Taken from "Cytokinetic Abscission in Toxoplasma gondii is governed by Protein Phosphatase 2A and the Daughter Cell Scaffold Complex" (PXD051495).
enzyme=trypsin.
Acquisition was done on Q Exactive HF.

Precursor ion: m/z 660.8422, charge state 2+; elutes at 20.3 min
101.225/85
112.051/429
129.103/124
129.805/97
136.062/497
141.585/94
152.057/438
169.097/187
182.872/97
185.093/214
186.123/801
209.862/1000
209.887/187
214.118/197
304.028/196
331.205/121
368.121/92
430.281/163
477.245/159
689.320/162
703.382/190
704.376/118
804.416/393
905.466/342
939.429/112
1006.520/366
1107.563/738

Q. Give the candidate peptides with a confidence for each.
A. NVTTTTTGDVVGR [high]

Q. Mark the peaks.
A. y3 (331.205), y4 (430.281), y7 (703.382), y8 (804.416), y9 (905.466), y10 (1006.520), y11 (1107.563), b2 (214.118), a2 (186.123)

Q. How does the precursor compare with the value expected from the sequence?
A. Theory gives m/z 660.8413; the error is then +1.3 ppm.

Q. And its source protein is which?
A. Ribosome production factor 2 homolog (TGME49_232520, A0A125YQE2), residues 346 to 358.